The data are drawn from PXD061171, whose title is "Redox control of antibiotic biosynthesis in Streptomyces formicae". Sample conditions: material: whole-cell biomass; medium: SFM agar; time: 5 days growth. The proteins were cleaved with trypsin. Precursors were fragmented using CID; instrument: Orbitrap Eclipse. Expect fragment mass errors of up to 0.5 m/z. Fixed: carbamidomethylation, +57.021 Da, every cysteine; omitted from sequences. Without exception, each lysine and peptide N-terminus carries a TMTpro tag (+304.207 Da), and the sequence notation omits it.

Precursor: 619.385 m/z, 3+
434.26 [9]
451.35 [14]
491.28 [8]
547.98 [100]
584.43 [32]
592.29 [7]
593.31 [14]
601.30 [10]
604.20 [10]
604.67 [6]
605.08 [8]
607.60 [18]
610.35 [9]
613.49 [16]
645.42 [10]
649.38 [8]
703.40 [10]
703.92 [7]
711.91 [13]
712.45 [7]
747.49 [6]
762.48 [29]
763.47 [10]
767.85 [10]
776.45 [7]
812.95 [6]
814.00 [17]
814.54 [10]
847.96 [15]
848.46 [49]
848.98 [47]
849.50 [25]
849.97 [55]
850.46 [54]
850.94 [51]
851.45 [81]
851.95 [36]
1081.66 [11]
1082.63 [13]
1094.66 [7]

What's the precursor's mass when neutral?
The neutral mass is 1855.133 Da, from (m/z − 1.00728) × 3.

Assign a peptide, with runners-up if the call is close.
EGGTIPNKK 0.99

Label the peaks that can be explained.
ion	m/z
b1	434.26
y1	451.35
b2	491.28
y4++	547.98
y5++	604.67
prec-H2O+++	613.49
b4	649.38
y8++	711.91
b5	762.48
b5 iso1	763.47
y4	1094.66

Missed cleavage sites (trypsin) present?
1: after K8.

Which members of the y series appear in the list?
y1, y4, y5 and y8.